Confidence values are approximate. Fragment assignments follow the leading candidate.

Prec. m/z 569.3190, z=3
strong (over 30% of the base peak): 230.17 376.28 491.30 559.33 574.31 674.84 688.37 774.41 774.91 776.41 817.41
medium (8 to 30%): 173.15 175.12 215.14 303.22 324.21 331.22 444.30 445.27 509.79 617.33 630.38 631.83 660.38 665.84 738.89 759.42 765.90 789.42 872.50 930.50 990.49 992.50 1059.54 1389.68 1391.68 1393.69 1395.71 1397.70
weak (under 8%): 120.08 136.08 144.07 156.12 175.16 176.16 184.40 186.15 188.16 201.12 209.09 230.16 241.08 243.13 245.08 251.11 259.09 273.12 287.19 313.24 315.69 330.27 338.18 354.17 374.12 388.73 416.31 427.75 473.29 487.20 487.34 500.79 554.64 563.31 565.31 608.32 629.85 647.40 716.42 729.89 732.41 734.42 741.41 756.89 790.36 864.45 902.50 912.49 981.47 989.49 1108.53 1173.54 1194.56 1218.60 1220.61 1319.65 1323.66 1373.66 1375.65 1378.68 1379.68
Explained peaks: 215.14 internal EL-CO; 230.17 intact tag; 241.08 internal EE-H2O; 243.13 internal EL; 245.08 internal DE; 259.09 internal EE; 303.22 a1; 315.69 y3-NH3++; 324.21 y3++; 331.22 b1; 374.12 internal DEE; 376.28 y1; 388.73 y4++; 416.31 a2; 444.30 b2; 445.27 y5++; 473.29 y2-H2O; 487.20 internal IDEE; 491.30 y2; 500.79 y6-H2O++; 509.79 y6++; 559.33 b3; 563.31 prec-H2O+++; 565.31 y7-H2O++; 574.31 y7++; 608.32 b8++; 630.38 y3-NH3; 631.83 y8++; 647.40 y3; 660.38 a4; 665.84 b9++; 688.37 b4; 759.42 y4-NH3; 789.42 a5; 817.41 b5; 872.50 y5-NH3; 902.50 a6; 912.49 b6-H2O; 930.50 b6; 1059.54 b7
Candidate peptides: {"(+229.16)-TIDEELERDK(+229.16)": "99%"}
Chemical formula: C67[13C]8H126N16[15N]2O26 | Monoisotopic mass: 1704.9300 Da | Error: +3.0 ppm | Share of listed intensity explained: 59% | Backbone bonds with an ion: 9 of 9 | Protein: Thioredoxin-related transmembrane protein 2 (Tmx2, Q9D710) | Location: 145-154 | Protein's organism: Mus musculus

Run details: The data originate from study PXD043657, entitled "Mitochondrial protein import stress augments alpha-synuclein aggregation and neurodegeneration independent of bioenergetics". The biological source of the sample is Mus musculus. Cleavage enzyme: trypsin. Run on Orbitrap Fusion Lumos.